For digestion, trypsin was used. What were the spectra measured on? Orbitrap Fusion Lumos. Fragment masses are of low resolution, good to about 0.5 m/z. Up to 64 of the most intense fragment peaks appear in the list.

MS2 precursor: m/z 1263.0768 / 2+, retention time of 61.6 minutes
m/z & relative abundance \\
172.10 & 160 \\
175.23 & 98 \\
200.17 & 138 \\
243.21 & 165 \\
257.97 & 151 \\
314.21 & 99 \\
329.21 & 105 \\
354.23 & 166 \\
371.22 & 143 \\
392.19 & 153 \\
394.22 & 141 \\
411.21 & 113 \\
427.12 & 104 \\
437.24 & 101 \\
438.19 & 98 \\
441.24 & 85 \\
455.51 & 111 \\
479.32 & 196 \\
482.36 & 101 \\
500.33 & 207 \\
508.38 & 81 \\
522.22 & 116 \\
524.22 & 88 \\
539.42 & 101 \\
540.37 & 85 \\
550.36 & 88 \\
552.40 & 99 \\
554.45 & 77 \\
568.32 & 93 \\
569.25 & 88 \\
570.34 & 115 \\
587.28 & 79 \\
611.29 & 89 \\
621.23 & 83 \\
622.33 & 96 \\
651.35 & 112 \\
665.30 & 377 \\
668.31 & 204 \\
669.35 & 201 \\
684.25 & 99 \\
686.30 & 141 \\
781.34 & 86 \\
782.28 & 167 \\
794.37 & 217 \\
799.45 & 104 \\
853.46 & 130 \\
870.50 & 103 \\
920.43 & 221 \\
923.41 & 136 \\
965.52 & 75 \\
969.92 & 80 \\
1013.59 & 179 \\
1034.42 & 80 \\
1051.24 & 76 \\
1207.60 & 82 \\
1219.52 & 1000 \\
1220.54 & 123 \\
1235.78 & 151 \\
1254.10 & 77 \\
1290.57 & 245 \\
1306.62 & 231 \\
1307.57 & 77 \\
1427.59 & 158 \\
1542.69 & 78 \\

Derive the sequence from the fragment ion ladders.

The precursor has m/z 1263.0768 and charge 2+, which gives a neutral mass of 2524.139 Da.

y fragments, read from the C-terminus, starting with one water and one proton (19.018):
y1 175.23: +156.21 = R
y3 392.19: +216.96 = a mass that would fit C(+57.02) + G
y4 479.32: +87.13 = S
y5 665.30: +185.98 = W
y6 794.37: +129.07 = E
y7 923.41: +129.04 = E
y? 1219.52: +296.11 = unidentified residues
y? 1290.57: +71.05 = A
y? 1427.59: +137.02 = H
y? 1542.69: +115.10 = D
Between the last y ion and the whole peptide (MH+): 982.46 = unidentified residues

b series from the N-terminal end, starting value H+ (1.007):
b2 172.10: +171.09 = a mass that would fit G + N
b3 243.21: +71.11 = A
b4 371.22: +128.01 = K/Q
b5 500.33: +129.11 = E
b6 587.28: +86.95 = S
b7 686.30: +99.02 = V
b8 799.45: +113.15 = L/I
b9 870.50: +71.05 = A
b? 1306.62: +436.12 = unidentified residues

Across the two ladders, b 870.50 to the complement of y 1542.69: 112.96 = L/I

That gives {171.09}A(K/Q)ESVLALDHA{296.11}EEWS{216.96}R; these steps do not settle the rest. Read L as L or I.

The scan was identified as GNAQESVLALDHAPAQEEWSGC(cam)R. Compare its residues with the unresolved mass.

171.09: GN, 171.064 by calculation
296.11: PAQ, 296.148 by calculation
216.96: GC(cam), 217.052 by calculation
Whole peptide: calculated 2524.140 Da, measured 2524.139.

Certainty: 99%
Annotated peaks: 1219.52 is y10+; 665.30 is y5+; 1290.57 is y11+; 1306.62 is b13+; 920.43 is y16++; 794.37 is y6+; 500.33 is b5+; 668.31 is b7-H2O+; 479.32 is y4+; 1013.59 is y18++; 354.23 is b4-NH3+; 243.21 is b3+; 172.10 is b2+; 1427.59 is y12+; 392.19 is y3+; 371.22 is b4+; 686.30 is b7+; 923.41 is y7+; 853.46 is b9-NH3+; 1220.54 is y10+ M+1; 570.34 is b6-NH3+; 799.45 is b8+; 870.50 is b9+; 175.23 is y1+; 781.34 is b8-H2O+; 1207.60 is a12+; 1034.42 is y8-NH3+; 969.92 is y17++; 587.28 is b6+; 1542.69 is y13+; 1307.57 is b13+ M+1; 1254.10 is precursor-H2O++; 965.52 is b10-H2O+